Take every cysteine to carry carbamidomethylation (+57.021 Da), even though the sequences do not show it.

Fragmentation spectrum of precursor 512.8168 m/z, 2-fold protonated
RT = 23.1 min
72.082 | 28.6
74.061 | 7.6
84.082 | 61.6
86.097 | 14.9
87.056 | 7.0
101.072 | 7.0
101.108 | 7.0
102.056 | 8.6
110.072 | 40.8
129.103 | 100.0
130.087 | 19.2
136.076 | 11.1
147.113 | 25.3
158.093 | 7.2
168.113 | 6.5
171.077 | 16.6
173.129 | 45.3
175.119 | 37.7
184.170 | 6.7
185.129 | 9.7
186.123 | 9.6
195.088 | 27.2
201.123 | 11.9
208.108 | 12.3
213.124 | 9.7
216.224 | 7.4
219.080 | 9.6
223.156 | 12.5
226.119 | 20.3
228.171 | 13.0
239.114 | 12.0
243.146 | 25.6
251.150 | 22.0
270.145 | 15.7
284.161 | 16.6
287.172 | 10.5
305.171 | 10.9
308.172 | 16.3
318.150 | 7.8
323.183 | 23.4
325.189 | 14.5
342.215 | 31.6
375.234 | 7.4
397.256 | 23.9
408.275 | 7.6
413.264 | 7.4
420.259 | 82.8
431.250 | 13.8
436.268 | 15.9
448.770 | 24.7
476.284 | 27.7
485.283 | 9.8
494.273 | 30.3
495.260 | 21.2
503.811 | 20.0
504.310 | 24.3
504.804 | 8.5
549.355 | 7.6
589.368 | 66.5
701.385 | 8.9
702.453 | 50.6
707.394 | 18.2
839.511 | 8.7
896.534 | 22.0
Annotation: 175.119: y1 | 375.234: y3 | 476.284: y4 | 589.368: y5 | 702.453: y6 | 839.511: y7 | 420.259: y7^2 | 896.534: y8 | 448.770: y8^2 | 186.123: b2 | 323.183: b3 | 436.268: b4 | 549.355: b5 | 158.093: y1-17 | 168.113: b2-18 | 305.171: b3-18 | 101.108: a1 | 408.275: a4 | 503.811: precursor-18^2 | 173.129: internal TV-28 | 195.088: internal GH | 201.123: internal TV | 223.156: internal HL-28 | 251.150: internal HL | 308.172: internal GHL | 72.082: imm(V) | 74.061: imm(T) | 84.082: imm(K-17) | 86.097: imm(L/I) | 110.072: imm(H) | 504.310: precursor-18^2 isotope
Candidates, best first:
  KGHLLTVTR (99%)
PTMs: none | Molecular formula: C45H81N15O12 | Cleavages seen: 7 of 8 | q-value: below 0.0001 | Source protein: CbbX (cbbX, D1J7C8) | Residues: 106-114 | Neutral mass: 1023.619 Da

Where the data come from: The sample was prepared from Ectocarpus siliculosus. Sample details: strain: Ec32; material: histones from isolated nuclei; extract: acid-extracted histones, SDS-PAGE gel band, protease digest. Protein cleavage by trypsin. The instrument was Q Exactive HF-X, and the fragmentation method was HCD.